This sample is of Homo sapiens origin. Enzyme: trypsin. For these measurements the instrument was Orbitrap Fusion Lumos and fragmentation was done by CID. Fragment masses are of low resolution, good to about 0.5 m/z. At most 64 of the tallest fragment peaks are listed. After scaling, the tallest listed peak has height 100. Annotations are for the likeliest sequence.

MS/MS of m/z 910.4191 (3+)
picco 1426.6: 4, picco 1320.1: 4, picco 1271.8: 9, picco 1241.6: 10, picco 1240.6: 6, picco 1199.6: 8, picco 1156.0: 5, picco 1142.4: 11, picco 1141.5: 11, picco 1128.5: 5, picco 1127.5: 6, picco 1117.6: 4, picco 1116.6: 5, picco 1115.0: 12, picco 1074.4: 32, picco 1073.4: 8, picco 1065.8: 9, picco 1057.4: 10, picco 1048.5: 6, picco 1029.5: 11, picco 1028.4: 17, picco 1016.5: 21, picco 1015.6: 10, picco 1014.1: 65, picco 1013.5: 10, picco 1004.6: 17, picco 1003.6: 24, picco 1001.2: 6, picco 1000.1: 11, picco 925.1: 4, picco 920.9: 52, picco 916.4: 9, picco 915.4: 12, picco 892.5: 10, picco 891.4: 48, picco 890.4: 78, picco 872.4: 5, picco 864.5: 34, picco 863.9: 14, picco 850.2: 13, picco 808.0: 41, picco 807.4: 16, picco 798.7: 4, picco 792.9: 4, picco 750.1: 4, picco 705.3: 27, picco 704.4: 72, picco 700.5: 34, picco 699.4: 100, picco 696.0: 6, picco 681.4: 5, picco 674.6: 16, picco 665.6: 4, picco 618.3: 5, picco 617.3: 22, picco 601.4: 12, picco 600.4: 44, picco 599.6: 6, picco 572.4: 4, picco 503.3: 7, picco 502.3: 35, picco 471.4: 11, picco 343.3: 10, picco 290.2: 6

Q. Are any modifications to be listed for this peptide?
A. Yes, as follows: a TMT 6/10/11-plex tag on the N-terminus and trioxidation on C11.

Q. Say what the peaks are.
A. 290.2 y2; 502.3 y4; 617.3 y5; 704.4 y6; 890.4 y7; 1003.6 y8; 1116.6 y9; 1065.8 y18²⁺; 343.3 b1; 471.4 b2; 600.4 b3; 699.4 b4; 674.6 b10²⁺; 750.1 b11²⁺; 807.4 b12²⁺; 863.9 b13²⁺; 920.9 b14²⁺; 1013.5 b15²⁺; 1115.0 b17²⁺; 872.4 y7-H2O; 681.4 b4-H2O; 665.6 b10-H2O²⁺; 572.4 a3; 503.3 y4 isotope; 601.4 b3 isotope; 618.3 y5 isotope; 700.5 b4 isotope; 705.3 y6 isotope; 891.4 y7 isotope; 1004.6 y8 isotope; 1117.6 y9 isotope

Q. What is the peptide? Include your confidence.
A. [TMT6plex]-LQEVPHEGPMC[Trioxidation]DLLWSDPDDR (0.85)

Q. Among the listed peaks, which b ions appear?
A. b1, b2, b3, b4, b10, b11, b12, b13, b14, b15 and b17.

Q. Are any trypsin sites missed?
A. No missed sites.

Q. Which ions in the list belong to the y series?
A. y2, y4, y5, y6, y7, y8, y9 and y18.

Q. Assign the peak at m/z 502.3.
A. The ion y4 gives the peak at m/z 502.3; it corresponds to the last 4 residues (PDDR), charge 1+.